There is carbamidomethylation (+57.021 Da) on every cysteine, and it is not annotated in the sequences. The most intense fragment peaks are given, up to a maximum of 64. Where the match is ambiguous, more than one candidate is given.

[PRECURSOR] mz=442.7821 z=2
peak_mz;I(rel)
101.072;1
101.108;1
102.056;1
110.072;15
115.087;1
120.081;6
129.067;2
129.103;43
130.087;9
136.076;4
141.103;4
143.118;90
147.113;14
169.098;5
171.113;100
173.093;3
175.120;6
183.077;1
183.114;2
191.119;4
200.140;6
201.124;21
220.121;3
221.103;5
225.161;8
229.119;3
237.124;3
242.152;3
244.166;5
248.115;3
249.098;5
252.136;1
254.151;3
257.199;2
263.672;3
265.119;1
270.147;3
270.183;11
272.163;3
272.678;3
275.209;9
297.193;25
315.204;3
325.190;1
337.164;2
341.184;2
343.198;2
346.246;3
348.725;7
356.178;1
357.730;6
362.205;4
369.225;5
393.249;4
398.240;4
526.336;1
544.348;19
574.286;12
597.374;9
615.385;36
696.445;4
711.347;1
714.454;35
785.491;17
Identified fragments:
y1: 147.113
y2: 275.209
y3: 346.246
y5: 544.348
y5^2: 272.678
y6: 615.385
y7: 714.454
y7^2: 357.730
y8: 785.491
y8^2: 393.249
b2: 171.113
b3: 270.183
y1-H2O: 129.103
y1-NH3: 130.087
y2-H2O: 257.199
y5-H2O: 526.336
y5-H2O^2: 263.672
y6-H2O: 597.374
y7-H2O: 696.445
y7-H2O^2: 348.725
a2: 143.118
internal PA-CO: 141.103
internal PA: 169.098
internal AT: 173.093
internal AK: 200.140
internal AVA: 242.152
internal ATP-H2O: 252.136
internal VAT-H2O: 254.151
internal ATP: 270.147
internal VAT: 272.163
internal PAK: 297.193
internal ATPA: 341.184
internal AVAT: 343.198
internal TPAK: 398.240
immonium K: 101.108
Leading candidate: VAVATPAKK (confidence 99%)
Mods: none | Molecular formula: C40H73N11O11 | Monoisotopic mass: 883.5491 Da | Mass error: +0.6 ppm | Intensity explained: 79% | Bonds covered: 7 of 8 | Precursor neutral mass: 883.550 Da

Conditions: Origin (species): Homo sapiens. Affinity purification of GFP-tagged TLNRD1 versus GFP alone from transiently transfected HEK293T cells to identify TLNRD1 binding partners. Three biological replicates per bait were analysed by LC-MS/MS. Enzyme: trypsin. Spectra were acquired by HCD fragmentation; the instrument was Orbitrap Fusion Lumos.